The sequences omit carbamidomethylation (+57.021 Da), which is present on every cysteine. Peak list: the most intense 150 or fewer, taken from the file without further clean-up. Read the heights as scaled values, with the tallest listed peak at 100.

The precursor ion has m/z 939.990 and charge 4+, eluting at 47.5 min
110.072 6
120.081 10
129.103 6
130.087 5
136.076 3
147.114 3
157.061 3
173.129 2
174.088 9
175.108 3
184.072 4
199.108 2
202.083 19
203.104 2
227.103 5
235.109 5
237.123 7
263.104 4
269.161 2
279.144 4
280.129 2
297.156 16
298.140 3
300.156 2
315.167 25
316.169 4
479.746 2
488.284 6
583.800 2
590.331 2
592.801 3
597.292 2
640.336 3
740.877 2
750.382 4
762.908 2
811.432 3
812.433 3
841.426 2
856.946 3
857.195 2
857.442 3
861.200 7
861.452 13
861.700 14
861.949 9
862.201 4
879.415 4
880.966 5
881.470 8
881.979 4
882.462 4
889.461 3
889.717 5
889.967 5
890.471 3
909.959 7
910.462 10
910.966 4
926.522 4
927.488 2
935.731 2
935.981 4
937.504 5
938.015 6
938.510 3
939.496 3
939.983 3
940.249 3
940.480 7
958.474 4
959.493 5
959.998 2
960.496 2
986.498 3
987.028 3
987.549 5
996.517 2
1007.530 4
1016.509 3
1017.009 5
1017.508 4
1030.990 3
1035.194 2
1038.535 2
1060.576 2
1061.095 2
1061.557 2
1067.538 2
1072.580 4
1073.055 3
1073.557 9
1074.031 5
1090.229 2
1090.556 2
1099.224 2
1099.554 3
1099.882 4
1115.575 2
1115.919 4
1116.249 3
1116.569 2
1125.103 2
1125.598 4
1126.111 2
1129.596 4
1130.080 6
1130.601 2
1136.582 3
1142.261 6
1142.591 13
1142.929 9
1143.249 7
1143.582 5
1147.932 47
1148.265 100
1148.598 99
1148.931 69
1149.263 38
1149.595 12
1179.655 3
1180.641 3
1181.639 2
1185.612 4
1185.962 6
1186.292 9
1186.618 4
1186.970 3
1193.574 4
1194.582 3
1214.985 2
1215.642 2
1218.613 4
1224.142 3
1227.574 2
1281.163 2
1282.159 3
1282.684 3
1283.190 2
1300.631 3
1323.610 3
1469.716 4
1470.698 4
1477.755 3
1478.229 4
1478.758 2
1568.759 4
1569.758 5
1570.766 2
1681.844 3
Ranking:
- NSLPELSRVEANSTLLNVHIVFEGEKEFDQNVK isolated at M+1, fair
- NSLPELSRVEAN[Deamidated]STLLNVHIVFEGEKEFDQNVK, speculative
- NSLPELSRVEANSTLLN[Deamidated]VHIVFEGEKEFDQNVK, speculative
Protein match: Cysteine and histidine-rich domain-containing protein 1 (CHORDC1, Q9UHD1); Protein's organism: Homo sapiens; Measured neutral mass: 3755.931 Da (M+1 peak)
Peak labels, assuming the first: 110.072 = imm. H, 120.081 = imm. F, 129.103 = y1-H2O, 130.087 = y1-NH3, 147.114 = y1, 174.088 = a2, 184.072 = b2-H2O, 199.108 = internal PE-CO, 202.083 = b2, 227.103 = internal PE, 235.109 = internal FD-CO, 263.104 = internal FD, 297.156 = b3-H2O, 298.140 = b3-NH3, 300.156 = internal VEA, 315.167 = b3, 316.169 = b3 M+1, 488.284 = y4, 597.292 = y10²⁺, 740.877 = b14-H2O²⁺, 750.382 = y6, 841.426 = y14²⁺, 861.200 = y30⁴⁺, 861.452 = y30⁴⁺ M+1, 861.700 = y30⁴⁺ M+2, 861.949 = y30⁴⁺ M+3, 879.415 = y7, 909.959 = y15²⁺, 910.462 = y15²⁺ M+1, 910.966 = y15²⁺ M+2, 959.493 = y16²⁺, 959.998 = y16²⁺ M+1, 960.496 = y16²⁺ M+2, 1007.530 = y8, 1016.509 = y17²⁺, 1017.009 = y17²⁺ M+1, 1017.508 = y17²⁺ M+2, 1072.580 = y28³⁺, 1073.055 = y18²⁺, 1073.557 = y18²⁺ M+1, 1090.229 = b29³⁺, 1090.556 = b29³⁺ M+1, 1115.575 = y29³⁺, 1115.919 = y29³⁺ M+1, 1116.249 = y29³⁺ M+2, 1125.598 = b10, 1129.596 = y19²⁺, 1147.932 = y30³⁺, 1148.265 = y30³⁺ M+1, 1148.598 = y30³⁺ M+2, 1148.931 = y30³⁺ M+3, 1185.612 = y31³⁺, 1193.574 = y10, 1194.582 = y10 M+1, 1469.716 = y12, 1568.759 = y13, 1569.758 = y13 M+1, 1570.766 = y13 M+2, 1681.844 = y14

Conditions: Species of origin: Homo sapiens. Proteolysis: trypsin. Frag. method: HCD.